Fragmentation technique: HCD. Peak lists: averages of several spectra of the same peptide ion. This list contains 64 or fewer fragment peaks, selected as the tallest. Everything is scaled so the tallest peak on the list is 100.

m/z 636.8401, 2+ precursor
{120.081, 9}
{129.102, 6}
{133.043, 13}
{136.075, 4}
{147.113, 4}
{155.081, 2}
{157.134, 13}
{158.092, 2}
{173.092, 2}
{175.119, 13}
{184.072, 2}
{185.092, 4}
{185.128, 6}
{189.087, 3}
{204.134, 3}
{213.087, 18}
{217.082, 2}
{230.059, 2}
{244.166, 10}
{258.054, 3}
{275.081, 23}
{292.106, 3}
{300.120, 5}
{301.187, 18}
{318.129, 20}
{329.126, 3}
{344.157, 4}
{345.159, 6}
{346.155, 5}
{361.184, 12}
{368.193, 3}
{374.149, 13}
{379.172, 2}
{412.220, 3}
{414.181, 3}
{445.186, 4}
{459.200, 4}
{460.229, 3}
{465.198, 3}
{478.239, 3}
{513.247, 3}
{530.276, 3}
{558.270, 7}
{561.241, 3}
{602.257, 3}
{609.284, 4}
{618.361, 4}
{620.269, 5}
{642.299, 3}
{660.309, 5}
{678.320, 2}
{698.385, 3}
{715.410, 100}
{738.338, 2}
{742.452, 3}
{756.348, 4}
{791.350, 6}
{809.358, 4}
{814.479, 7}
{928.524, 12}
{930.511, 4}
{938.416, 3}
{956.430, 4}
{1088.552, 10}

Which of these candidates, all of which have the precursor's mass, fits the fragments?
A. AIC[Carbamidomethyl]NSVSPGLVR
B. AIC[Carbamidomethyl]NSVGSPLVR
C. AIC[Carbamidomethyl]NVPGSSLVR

Answer: C (AIC[Carbamidomethyl]NVPGSSLVR). Series b and y, matched ions: 7 for A, 7 for B and 10 for C.

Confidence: 99%
Annotated peaks: 175.119 = y1+ | 618.361 = y6+ | 715.410 = y7+ | 814.479 = y8+ | 928.524 = y9+ | 1088.552 = y10+ | 185.128 = b2+ | 345.159 = b3+ | 459.200 = b4+ | 558.270 = b5+ | 158.092 = y1-NH3+ | 698.385 = y7-NH3+ | 157.134 = a2+ | 530.276 = a5+ | 155.081 = int. PG | 275.081 = int. C[Carbamidomethyl]N | 368.193 = int. NVPG | 374.149 = int. C[Carbamidomethyl]NV | 133.043 = imm(C(cam))